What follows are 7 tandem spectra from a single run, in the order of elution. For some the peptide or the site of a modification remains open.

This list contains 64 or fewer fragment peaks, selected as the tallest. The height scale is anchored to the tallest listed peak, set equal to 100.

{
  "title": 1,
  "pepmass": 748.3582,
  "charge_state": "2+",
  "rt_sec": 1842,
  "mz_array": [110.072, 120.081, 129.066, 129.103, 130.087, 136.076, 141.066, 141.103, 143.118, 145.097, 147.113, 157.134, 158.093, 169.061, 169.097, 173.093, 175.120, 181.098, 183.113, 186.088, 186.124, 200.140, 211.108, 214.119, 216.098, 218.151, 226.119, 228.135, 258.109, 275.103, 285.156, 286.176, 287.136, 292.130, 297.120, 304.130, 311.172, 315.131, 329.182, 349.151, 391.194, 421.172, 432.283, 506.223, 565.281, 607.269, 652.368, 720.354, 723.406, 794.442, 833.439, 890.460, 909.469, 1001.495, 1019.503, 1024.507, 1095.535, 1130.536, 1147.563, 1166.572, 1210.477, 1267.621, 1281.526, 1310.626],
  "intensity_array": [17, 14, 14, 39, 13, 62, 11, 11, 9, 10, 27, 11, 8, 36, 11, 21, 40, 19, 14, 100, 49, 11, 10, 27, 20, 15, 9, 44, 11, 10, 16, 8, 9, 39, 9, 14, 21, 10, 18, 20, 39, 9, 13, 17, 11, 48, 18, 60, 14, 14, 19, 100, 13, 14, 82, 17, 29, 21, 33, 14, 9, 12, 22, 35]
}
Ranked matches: no reliable match

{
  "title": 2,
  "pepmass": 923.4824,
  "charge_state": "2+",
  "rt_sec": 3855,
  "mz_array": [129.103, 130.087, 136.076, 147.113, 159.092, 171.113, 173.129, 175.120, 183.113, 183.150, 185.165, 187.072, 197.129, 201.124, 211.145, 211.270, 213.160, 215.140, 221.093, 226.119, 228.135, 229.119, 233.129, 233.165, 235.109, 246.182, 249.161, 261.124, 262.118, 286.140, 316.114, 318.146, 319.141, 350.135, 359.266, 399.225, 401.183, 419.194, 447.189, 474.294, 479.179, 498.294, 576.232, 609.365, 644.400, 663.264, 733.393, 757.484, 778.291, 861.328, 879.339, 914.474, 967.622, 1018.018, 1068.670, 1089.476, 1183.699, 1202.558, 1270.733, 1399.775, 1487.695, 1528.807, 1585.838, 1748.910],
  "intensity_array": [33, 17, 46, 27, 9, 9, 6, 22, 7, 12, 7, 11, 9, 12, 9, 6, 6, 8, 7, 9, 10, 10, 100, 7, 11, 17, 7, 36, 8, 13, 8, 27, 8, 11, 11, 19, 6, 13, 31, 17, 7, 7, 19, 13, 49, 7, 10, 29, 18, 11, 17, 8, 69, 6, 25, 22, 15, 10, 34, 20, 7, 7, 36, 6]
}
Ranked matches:
1) PYGEESDTPIIGLDLVK (almost certain, 99%)
Marked peaks: 147.113 y1 +K | 246.182 y2 +V | 359.266 y3 +L | 474.294 y4 +D | 644.400 y6 +GL | 757.484 y7 +I | 967.622 y9 +PI | 1068.670 y10 +T | 1183.699 y11 +D | 1270.733 y12 +S | 1399.775 y13 +E | 1528.807 y14 +E | 1585.838 y15 +G | 1748.910 y16 +Y | 261.124 b2 +PY | 318.146 b3 +G | 447.189 b4 +E | 576.232 b5 +E | 663.264 b6 +S | 778.291 b7 +D | 879.339 b8 +T | 1089.476 b10 +PI | 1202.558 b11 +I | 1487.695 b14 +GLD | 129.103 y1-H2O | 130.087 y1-NH3 | 861.328 b8-H2O | 233.129 a2 | 419.194 a4 | 914.474 parent-H2O²⁺ | 171.113 internal IG | 183.150 internal PI-CO | 185.165 internal LV-CO | 187.072 internal GE | 201.124 internal LD-CO | 211.145 internal PI | 213.160 internal LV | 221.093 internal YG | 229.119 internal LD | 286.140 internal GLD | 316.114 internal GEE | 350.135 internal YGE | 399.225 internal IGLD | 479.179 internal YGEE | 609.365 internal PIIGLD | 136.076 imm. Y

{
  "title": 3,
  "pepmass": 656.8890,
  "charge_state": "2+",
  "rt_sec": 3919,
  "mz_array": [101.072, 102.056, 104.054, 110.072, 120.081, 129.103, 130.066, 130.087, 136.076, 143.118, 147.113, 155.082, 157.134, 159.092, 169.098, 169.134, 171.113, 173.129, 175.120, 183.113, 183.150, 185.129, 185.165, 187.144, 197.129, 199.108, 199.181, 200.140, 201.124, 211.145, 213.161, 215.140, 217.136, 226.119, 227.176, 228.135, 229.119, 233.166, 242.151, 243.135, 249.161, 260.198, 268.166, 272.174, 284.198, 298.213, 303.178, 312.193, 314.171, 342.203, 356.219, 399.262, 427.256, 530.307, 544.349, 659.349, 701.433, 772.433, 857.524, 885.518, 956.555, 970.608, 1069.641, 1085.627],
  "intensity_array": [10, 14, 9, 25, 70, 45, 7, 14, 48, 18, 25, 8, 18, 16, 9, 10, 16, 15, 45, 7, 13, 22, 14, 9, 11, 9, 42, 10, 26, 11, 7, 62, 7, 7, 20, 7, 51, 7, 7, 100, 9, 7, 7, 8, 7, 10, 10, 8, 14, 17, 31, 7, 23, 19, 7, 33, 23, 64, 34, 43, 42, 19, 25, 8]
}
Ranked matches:
1) LELAIIENLQR as its M+1 isotope (about even, 50%)
2) LEIALIENIQR as its M+1 isotope (about even, 50%)
These differ only by I and L, which have the same mass.
Marked peaks (best match): 175.120 y1 +R | 303.178 y2 +Q | 530.307 y4 +NL | 659.349 y5 +E | 772.433 y6 +I | 885.518 y7 +I | 956.555 y8 +A | 1069.641 y9 +L | 243.135 b2 +LE | 356.219 b3 +L | 427.256 b4 +A | 215.140 a2 | 399.262 a4 | 298.213 internal LAI | 314.171 internal ELA | 101.072 imm. Q | 102.056 imm. E

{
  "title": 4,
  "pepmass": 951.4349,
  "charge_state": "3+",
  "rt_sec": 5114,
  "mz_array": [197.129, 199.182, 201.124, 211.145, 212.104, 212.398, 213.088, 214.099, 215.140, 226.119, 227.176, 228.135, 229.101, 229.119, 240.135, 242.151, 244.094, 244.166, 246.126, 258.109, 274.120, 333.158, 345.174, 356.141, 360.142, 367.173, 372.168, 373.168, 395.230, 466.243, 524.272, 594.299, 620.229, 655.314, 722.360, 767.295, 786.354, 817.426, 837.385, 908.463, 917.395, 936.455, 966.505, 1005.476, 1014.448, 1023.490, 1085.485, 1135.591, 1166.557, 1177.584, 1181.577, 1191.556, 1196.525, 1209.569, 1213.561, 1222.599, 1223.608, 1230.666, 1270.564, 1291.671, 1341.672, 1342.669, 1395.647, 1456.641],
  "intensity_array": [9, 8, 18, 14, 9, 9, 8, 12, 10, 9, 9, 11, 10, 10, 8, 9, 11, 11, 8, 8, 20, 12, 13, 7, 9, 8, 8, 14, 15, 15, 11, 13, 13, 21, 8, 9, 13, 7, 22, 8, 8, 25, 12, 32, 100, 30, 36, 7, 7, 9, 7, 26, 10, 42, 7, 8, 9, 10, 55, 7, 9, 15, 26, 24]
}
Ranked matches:
1) GTAHVQQDVSWWWGQAPMMMEFTK as its M+1 isotope (almost certain, 99%)
Marked peaks: 395.230 y3 +FTK | 524.272 y4 +E | 655.314 y5 +M | 786.354 y6 +M | 917.395 y7 +M | 1014.448 y8 +P | 1085.485 y9 +A | 1270.564 y11 +GQ | 1456.641 y12 +W | 367.173 b4 | 466.243 b5 +V | 594.299 b6 +Q | 722.360 b7 +Q | 837.385 b8 +D | 936.455 b9 +V | 1023.490 b10 +S | 1209.569 b11 +W | 1395.647 b12 +W | 1196.525 y10-NH3 | 212.104 b3-H2O | 1005.476 b10-H2O | 1191.556 b11-H2O | 908.463 a9 | 1181.577 a11 | 228.135 internal VQ | 229.101 internal PM | 244.094 internal QD | 246.126 internal SW-CO | 274.120 internal SW | 345.174 internal WW-CO | 360.142 internal PMM | 372.168 internal WGQ | 373.168 internal WW | 620.229 internal PMMME | 767.295 internal PMMMEF

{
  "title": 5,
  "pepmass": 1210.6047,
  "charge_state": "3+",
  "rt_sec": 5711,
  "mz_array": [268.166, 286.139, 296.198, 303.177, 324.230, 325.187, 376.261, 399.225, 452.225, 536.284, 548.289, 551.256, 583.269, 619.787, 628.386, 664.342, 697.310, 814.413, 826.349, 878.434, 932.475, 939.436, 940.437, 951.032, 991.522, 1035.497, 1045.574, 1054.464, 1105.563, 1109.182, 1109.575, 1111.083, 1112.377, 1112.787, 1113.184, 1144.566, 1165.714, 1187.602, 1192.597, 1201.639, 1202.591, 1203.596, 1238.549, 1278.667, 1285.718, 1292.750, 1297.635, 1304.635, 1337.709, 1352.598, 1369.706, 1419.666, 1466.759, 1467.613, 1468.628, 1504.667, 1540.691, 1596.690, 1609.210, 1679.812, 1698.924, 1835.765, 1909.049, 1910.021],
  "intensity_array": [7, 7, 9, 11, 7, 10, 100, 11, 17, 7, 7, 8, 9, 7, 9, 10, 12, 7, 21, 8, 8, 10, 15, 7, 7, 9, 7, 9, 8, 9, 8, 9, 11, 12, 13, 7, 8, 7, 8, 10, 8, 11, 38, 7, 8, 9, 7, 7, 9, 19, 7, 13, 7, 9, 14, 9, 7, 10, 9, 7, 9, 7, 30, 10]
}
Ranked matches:
1) GKFPVVGPILGVYGM(ox)FLQQQDN(deam)PSTIENMYNR (less likely, 20%)
2) GKFPVVGPILGVYGM(ox)FLQQ(deam)QDNPSTIENMYNR (less likely, 10%)
3) GKFPVVGPILGVYGM(ox)FLQ(deam)QQDNPSTIENMYNR (less likely, 10%)
4) GKFPVVGPILGVYGM(ox)FLQQQ(deam)DNPSTIENMYNR (less likely, 10%)
Marked peaks (best match): 452.225 y3 +YNR | 583.269 y4 +M | 697.310 y5 +N | 826.349 y6 +E | 939.436 y7 +I | 628.386 b6 | 1203.596 b22²⁺

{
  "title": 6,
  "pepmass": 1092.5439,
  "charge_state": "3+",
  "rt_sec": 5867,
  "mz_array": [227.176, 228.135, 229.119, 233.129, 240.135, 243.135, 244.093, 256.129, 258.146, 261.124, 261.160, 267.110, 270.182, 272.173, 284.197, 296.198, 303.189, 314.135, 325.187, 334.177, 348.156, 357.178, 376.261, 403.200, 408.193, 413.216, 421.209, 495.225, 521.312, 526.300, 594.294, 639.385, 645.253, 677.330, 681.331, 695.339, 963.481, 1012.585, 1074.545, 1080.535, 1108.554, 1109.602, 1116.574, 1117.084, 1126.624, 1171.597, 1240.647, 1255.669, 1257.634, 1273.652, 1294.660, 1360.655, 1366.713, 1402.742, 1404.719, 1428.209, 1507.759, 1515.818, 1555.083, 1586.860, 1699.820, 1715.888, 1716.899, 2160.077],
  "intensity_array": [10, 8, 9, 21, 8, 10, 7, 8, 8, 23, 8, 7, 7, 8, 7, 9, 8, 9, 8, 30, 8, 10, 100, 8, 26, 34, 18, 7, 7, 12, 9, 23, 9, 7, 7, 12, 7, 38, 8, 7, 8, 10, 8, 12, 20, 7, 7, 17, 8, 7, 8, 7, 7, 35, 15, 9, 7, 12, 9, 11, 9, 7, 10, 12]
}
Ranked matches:
1) GYLSPYFVTSPDTMEAIFENPYILIHEK as its M+1 isotope (almost certain, 99%)
Marked peaks: 413.216 y3 +HEK | 526.300 y4 +I | 639.385 y5 +L | 1012.585 y8 +PYI | 1126.624 y9 +N | 1255.669 y10 +E | 1402.742 y11 +F | 1515.818 y12 +I | 1586.860 y13 +A | 1715.888 y14 +E | 2160.077 y18 | 1080.535 y18²⁺ | 334.177 b3 +GYL | 421.209 b4 +S | 681.331 b6 +PY | 258.146 y2-H2O | 1109.602 y9-NH3 | 403.200 b4-H2O | 314.135 internal PDT | 348.156 internal SPY | 408.193 internal PYF | 495.225 internal SPYF | 645.253 internal PDTMEA | 695.339 internal PYFVTS | 1716.899 y14 13C

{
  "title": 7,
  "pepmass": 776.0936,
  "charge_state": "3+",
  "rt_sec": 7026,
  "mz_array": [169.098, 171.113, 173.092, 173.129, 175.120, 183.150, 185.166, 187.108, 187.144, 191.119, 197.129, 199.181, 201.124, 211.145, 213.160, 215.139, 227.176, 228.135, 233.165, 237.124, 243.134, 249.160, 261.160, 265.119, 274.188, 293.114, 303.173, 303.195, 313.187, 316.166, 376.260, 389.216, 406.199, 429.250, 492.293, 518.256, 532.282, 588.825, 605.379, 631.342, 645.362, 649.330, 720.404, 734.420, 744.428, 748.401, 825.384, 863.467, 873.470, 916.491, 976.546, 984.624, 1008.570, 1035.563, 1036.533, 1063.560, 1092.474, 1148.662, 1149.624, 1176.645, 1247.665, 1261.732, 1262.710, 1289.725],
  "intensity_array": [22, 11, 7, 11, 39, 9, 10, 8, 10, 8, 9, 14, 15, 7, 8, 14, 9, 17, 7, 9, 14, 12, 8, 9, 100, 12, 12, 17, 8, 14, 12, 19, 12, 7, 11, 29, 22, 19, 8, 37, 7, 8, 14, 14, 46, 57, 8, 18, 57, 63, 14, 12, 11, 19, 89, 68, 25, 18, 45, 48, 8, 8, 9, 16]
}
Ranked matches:
1) RYELSVPAFLLYELIEDVR as its M+1 isotope (almost certain, 99%)
Marked peaks: 175.120 y1 +R | 274.188 y2 +V | 389.216 y3 +D | 518.256 y4 +E | 631.342 y5 +I | 744.428 y6 +L | 873.470 y7 +E | 1036.533 y8 +Y | 1149.624 y9 +L | 1262.710 y10 +L | 649.330 b5 | 748.401 b6 +V | 916.491 b8 +PA | 1063.560 b9 +F | 532.282 b9²⁺ | 1176.645 b10 +L | 588.825 b10²⁺ | 1289.725 b11 +L | 645.362 b11²⁺ | 316.166 b5-H2O²⁺ | 720.404 a6 | 1035.563 a9 | 1261.732 a11 | 169.098 internal PA | 173.129 internal LS-CO | 187.108 internal SV | 197.129 internal VP | 199.181 internal LL-CO | 201.124 internal LS | 215.139 internal EL-CO | 227.176 internal LL | 233.165 internal FL-CO | 243.134 internal EL | 261.160 internal FL | 265.119 internal YE-CO | 293.114 internal YE | 406.199 internal YEL | 429.250 internal PAFL

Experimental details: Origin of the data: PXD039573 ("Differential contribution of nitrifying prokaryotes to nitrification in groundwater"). Sample details: material: groundwater filter biomass (0.2 µm); setting: karstic carbonate rock aquifer groundwater; extract: phenol-chloroform protein extract, in-gel tryptic digest. Digestion protease: trypsin. Recorded with HCD fragmentation (instrument: Q Exactive HF).